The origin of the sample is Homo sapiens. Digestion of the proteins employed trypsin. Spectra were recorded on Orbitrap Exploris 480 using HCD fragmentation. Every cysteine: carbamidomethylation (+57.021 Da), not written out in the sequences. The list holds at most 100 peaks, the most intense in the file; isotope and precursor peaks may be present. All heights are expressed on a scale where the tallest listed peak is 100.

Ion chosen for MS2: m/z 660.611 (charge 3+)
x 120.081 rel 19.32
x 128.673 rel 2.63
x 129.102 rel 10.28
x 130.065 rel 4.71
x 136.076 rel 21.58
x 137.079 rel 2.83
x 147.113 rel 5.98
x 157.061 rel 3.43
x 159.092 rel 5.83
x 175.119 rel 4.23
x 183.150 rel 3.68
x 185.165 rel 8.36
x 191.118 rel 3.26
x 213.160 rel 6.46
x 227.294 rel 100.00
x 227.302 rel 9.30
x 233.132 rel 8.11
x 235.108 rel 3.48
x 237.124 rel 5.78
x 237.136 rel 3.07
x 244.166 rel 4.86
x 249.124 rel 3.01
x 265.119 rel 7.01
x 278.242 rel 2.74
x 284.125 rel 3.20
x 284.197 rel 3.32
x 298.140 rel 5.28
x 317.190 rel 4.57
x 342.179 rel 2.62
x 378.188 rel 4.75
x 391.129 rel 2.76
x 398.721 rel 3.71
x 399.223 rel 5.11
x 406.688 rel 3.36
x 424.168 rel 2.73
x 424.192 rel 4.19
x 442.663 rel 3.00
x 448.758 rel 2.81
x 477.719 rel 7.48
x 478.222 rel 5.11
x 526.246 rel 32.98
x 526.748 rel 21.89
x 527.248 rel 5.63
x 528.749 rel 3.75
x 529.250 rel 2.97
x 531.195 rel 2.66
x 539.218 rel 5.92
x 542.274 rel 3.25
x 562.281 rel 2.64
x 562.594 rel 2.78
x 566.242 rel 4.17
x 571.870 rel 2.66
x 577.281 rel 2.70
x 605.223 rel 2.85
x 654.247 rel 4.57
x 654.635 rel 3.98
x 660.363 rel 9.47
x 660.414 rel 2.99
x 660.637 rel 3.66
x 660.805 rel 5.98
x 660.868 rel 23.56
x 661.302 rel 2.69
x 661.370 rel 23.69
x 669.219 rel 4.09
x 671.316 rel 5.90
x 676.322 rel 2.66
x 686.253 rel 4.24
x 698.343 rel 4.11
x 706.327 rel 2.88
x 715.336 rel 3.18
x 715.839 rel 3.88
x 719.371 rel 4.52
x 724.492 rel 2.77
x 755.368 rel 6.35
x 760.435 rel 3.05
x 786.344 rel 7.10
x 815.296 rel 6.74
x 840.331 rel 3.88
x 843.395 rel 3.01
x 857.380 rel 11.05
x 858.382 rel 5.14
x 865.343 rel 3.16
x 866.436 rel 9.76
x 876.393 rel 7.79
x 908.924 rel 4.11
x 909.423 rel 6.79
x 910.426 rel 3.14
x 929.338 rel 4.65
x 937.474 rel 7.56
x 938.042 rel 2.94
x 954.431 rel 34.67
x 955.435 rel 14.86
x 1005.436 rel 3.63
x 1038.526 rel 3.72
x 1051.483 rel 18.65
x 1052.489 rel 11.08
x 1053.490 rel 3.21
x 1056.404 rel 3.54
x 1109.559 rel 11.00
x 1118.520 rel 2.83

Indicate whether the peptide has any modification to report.
Yes, it bears oxidation on M1 and oxidation on M5.

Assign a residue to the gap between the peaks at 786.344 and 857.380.
Observed difference: 71.036. Matching residue: alanine (A). Residue mass: 71.037.

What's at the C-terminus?
R = arginine.

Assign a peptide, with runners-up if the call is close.
M(ox)LYDM(ox)ENPPADEYFGR (prob. 99%)

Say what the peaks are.
immonium F 120.081; immonium Y 136.076; immonium Y 13C 137.079; y1 175.119; a2 233.132; internal PAD 284.125; internal M(ox)EN 391.129; b3 424.192; y8²⁺ 477.719; y8²⁺ 13C 478.222; y9²⁺ 526.246; y9²⁺ 13C 526.748; y9²⁺ 13C2 527.248; b4 539.218; y4 542.274; y5 671.316; b5 686.253; y6 786.344; b6 815.296; y7 857.380; y7 13C 858.382; b7-CH4SO 865.343; b7 929.338; y8 954.431; y8 13C 955.435; y9 1051.483; y9 13C 1052.489; y9 13C2 1053.490
Probable co-eluting peptide: VLATAFDTTLGGR (2+), giving b2 213.160; b3 284.197; y7 719.371; y8 866.436; y9 937.474; y10 1038.526; y11 1109.559